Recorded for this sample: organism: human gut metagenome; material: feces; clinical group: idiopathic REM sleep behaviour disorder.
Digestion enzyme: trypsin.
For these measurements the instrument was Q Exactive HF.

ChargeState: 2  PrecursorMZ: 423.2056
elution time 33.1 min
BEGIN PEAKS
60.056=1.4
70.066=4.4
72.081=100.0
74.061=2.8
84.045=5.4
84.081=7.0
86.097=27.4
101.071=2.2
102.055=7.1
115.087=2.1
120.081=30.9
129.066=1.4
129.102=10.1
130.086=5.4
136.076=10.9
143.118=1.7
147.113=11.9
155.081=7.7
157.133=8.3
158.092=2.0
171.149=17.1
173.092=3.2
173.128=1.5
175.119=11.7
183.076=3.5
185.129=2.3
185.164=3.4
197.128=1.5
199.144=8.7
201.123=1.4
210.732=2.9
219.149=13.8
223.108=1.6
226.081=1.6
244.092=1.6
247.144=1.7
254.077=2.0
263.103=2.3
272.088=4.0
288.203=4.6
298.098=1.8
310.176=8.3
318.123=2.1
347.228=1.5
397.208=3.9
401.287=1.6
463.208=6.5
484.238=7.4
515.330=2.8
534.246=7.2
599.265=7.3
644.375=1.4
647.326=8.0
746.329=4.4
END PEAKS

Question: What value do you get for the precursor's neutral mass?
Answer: The m/z less the proton mass (1.00728), all multiplied by 2, is 844.397 Da.

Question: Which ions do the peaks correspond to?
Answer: immonium V (72.081); immonium K-NH3 (84.081); immonium F (120.081); y1-H2O (129.102); y1-NH3 (130.086); immonium Y (136.076); y1 (147.113); a2 (219.149); b2 (247.144); internal-FD (263.103); y2 (310.176); y3 (397.208); y4 (484.238); y5 (599.265); y6 (746.329)

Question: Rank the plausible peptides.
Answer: VFDSSYK
How sure: 99%